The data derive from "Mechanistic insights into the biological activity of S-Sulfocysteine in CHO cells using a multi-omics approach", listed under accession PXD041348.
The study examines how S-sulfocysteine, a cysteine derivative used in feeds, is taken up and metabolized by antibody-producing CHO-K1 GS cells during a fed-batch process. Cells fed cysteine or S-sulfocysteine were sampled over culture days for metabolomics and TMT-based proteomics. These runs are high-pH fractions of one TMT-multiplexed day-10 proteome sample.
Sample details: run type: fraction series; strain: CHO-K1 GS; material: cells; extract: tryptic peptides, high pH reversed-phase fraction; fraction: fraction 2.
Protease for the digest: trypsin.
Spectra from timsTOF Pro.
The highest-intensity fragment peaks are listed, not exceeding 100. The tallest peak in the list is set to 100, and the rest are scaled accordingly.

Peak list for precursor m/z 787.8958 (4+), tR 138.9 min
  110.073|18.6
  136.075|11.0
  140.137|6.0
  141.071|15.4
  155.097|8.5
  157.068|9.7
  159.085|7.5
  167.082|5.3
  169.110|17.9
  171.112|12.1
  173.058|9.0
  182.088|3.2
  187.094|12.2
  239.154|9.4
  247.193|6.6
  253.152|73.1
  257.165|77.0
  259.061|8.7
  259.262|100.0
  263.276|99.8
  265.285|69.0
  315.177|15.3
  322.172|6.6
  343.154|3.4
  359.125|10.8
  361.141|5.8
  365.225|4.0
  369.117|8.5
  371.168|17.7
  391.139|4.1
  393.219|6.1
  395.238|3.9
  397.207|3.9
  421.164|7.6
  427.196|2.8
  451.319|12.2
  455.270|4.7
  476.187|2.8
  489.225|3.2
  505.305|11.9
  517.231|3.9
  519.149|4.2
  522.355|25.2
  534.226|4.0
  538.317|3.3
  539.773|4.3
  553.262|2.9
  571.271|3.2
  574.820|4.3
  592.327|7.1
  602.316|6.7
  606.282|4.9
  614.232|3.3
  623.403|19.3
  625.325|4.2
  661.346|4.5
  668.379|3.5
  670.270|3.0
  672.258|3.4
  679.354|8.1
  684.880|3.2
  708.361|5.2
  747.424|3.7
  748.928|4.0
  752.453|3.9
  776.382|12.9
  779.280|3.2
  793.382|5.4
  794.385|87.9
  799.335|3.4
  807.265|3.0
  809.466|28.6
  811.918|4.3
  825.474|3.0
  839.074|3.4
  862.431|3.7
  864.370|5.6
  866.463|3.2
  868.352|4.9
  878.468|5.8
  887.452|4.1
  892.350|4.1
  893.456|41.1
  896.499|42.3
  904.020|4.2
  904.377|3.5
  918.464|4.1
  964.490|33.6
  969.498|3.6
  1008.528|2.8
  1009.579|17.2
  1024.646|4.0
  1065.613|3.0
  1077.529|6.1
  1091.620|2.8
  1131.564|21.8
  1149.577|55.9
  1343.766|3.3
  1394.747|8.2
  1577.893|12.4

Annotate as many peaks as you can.
451.319 → y1
522.355 → y2
623.403 → y3
752.453 → y4
809.466 → y5
896.499 → y6
1009.579 → y7
505.305 → y7(2+)
592.327 → b3
679.354 → b4
794.385 → b5
893.456 → b6
964.490 → b7
1149.577 → b9
661.346 → b4-18
776.382 → b5-18
1131.564 → b9-18

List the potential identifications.
(tmtpro)-AESSDVANAVLDGADC(cam)IM(ox)LSGETAK(tmtpro) (prob. 0.99)

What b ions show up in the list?
b3, b4, b5, b6, b7 and b9.

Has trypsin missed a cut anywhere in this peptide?
None present.

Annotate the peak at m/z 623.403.
m/z 623.403 is labelled y3, which refers to the last 3 residues (TAK), charge 1+.